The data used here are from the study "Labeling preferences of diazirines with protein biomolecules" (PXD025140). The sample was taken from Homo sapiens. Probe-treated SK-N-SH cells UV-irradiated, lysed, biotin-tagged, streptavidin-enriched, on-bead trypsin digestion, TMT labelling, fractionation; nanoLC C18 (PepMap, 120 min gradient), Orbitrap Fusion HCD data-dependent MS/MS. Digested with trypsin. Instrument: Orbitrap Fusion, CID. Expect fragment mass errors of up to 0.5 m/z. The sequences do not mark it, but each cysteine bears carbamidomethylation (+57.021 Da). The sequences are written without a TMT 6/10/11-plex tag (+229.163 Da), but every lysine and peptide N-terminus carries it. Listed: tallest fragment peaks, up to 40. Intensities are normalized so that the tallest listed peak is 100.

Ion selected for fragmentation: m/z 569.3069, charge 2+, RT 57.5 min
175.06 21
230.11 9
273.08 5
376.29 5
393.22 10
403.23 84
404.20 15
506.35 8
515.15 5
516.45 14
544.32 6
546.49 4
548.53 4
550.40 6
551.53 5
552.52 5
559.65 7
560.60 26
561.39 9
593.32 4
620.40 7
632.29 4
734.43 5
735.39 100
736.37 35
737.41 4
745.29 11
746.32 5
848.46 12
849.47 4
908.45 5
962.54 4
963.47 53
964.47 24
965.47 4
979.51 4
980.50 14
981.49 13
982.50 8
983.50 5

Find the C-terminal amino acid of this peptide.
Arginine, i.e. R.

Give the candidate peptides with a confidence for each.
* YLNDLDR - 99%

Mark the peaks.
[(175.06, "y1"), (403.23, "y3"), (632.29, "y5"), (745.29, "y6"), (393.22, "b1"), (506.35, "b2"), (620.40, "b3"), (735.39, "b4"), (848.46, "b5"), (963.47, "b6"), (273.08, "y2-NH3"), (560.60, "precursor-H2O(2+)"), (404.20, "y3 13C"), (736.37, "b4 13C"), (746.32, "y6 13C"), (849.47, "b5 13C"), (964.47, "b6 13C")]

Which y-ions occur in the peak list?
y1, y3, y5 and y6.